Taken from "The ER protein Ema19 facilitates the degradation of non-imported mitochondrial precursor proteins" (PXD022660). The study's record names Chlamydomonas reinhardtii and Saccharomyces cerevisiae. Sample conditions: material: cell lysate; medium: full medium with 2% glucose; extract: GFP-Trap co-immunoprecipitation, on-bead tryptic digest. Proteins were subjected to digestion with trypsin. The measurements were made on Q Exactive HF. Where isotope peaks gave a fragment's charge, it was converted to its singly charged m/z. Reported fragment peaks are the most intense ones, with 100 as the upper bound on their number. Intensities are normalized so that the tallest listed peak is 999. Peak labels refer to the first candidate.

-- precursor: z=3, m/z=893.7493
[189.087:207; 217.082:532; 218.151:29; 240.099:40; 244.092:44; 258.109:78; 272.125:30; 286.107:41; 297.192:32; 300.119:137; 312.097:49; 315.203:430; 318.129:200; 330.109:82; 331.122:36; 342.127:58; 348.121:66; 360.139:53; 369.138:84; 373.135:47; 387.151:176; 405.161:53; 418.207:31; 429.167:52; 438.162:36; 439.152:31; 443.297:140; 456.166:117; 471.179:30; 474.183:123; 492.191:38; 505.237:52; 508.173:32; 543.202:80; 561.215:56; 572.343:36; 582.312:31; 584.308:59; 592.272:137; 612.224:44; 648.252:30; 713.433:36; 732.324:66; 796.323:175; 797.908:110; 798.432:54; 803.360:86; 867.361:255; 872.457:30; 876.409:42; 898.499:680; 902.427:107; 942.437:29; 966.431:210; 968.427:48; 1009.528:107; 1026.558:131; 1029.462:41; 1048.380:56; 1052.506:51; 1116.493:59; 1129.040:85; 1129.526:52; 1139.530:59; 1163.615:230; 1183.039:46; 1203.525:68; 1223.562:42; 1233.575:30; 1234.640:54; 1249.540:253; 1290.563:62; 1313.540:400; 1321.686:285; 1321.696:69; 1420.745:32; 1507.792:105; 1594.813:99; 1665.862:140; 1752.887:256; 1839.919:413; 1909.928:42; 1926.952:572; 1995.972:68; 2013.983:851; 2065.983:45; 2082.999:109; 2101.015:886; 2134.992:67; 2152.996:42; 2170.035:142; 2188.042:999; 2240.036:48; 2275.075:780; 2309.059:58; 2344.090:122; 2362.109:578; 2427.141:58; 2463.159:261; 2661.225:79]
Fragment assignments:
218.151 y2
315.203 y3
443.297 y4
572.343 y5
898.499 y8
1026.558 y9
1163.615 y10
582.312 y10++
1321.686 y12
1420.745 y13
1507.792 y14
1594.813 y15
797.908 y15++
1665.862 y16
1752.887 y17
1839.919 y18
1926.952 y19
2013.983 y20
2101.015 y21
2188.042 y22
2275.075 y23
2362.109 y24
2463.159 y25
217.082 b2
318.129 b3
405.161 b4
492.191 b5
297.192 y3-H2O
1009.528 y9-NH3
1909.928 y19-NH3
1995.972 y20-H2O
2082.999 y21-H2O
2170.035 y22-H2O
1129.040 y23-H2O++
1129.526 y23-NH3++
2344.090 y24-H2O
1223.562 y25-NH3++
300.119 b3-H2O
387.151 b4-H2O
474.183 b5-H2O
561.215 b6-H2O
648.252 b7-H2O
189.087 a2
240.099 int. QE-H2O
258.109 int. QE
First choice: TDTSSSSSSSSASSVSAHQPTQEKPAK
P(correct): 0.99
Other contenders: none found
Mods: none | Formula: C106H175N33O48 | Theoretical neutral mass: 2678.2267 Da | Precursor error: -0.2 ppm | Bonds covered: 21 of 26 | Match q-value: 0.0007 | Neutral mass: 2678.226 Da